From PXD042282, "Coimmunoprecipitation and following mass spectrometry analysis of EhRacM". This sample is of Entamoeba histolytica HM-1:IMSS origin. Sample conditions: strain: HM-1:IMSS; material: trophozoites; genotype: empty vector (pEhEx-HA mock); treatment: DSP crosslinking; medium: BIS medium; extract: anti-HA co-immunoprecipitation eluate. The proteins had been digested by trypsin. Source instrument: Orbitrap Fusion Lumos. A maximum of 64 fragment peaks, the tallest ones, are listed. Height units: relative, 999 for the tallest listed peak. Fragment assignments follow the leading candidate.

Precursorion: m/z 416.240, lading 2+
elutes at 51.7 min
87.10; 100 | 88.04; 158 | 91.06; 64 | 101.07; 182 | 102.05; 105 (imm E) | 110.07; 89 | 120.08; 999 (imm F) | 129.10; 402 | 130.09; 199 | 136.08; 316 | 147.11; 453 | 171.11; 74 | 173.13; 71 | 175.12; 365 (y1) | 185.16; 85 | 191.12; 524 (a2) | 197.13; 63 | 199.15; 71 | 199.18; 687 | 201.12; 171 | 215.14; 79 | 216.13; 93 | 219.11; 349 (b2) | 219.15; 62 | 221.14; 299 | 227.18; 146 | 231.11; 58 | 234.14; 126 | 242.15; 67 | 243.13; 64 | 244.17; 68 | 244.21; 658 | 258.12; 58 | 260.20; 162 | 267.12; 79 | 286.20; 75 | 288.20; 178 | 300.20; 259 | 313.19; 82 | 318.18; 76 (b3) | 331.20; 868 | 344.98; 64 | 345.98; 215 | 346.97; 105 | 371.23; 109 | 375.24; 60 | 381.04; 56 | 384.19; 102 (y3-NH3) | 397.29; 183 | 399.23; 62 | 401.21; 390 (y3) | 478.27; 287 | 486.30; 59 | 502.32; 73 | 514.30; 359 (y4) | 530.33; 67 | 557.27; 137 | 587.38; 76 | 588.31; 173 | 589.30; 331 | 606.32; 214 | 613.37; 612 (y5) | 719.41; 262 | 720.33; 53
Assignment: AFVLPER (90%)
Formula: C39H62N10O10 | Monoisotopic mass: 830.4650 Da | Share of listed intensity explained: 30% | Bonds covered: 4 of 6 | Source protein: Uncharacterized protein (EHI_112850, C4M9M4)